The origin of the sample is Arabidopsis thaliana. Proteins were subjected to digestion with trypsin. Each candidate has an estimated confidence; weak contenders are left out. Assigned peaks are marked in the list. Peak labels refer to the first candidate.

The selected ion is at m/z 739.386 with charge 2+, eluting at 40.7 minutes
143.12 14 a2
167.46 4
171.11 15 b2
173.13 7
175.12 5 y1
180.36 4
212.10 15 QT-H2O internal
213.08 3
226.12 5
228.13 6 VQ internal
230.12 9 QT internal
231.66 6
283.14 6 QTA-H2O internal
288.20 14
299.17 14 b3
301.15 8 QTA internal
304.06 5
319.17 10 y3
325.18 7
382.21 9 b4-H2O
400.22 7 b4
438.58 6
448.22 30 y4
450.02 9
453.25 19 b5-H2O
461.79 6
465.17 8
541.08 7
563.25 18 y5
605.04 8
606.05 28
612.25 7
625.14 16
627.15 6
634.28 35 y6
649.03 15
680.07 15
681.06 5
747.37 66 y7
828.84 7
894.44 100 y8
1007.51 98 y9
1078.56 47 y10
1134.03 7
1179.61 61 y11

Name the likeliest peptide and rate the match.
AVQTALFLADESGR
Probability: 99%

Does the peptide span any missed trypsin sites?
The peptide contains none.

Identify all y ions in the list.
y1, y3, y4, y5, y6, y7, y8, y9, y10 and y11.

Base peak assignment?
The ion observed at m/z 894.44 is y8. It represents the last 8 residues (FLADESGR), charge 1+.